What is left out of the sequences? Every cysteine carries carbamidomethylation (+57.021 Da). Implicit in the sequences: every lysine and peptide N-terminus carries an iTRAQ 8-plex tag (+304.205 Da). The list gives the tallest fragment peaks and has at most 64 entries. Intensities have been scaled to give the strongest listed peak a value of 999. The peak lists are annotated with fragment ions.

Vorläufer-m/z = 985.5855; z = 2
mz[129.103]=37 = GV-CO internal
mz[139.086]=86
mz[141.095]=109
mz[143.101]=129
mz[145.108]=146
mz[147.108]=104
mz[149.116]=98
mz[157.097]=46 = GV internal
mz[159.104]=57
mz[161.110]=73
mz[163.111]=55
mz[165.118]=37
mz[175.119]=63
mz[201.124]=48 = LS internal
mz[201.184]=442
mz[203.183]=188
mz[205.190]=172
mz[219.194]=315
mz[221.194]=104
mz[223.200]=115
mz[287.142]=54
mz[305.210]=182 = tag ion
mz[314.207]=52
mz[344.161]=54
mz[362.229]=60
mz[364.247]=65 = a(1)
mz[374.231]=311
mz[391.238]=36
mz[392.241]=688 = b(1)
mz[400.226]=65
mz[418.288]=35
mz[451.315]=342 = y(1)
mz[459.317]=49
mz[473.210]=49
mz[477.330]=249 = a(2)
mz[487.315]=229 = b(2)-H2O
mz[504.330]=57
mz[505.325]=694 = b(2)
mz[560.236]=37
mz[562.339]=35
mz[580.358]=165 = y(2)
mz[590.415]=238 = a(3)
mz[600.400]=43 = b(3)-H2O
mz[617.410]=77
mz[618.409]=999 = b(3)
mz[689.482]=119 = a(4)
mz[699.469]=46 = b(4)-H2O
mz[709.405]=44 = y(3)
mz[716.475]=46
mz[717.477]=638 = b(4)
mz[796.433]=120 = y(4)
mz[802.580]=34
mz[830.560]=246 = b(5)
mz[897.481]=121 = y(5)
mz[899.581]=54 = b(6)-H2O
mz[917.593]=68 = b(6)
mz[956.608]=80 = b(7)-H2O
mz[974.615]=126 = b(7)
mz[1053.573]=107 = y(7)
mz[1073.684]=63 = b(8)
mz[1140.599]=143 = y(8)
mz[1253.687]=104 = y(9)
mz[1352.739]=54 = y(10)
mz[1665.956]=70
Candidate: SLLVLSGVTSEEK
Conf.: 0.99
Formula: C73[13C]14H152N20[15N]2O28
Calculated monoisotopic mass: 1969.1557 Da
Backbone bonds with an ion: 12 of 12
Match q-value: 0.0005
Species: Phaeodactylum tricornutum
Measured neutral mass: 1969.156 Da
Order taken from the database: none

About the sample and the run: Derived from Phaeodactylum tricornutum. Sample details: material: cells. The protease here was trypsin. Acquisition was done on LTQ Orbitrap Velos.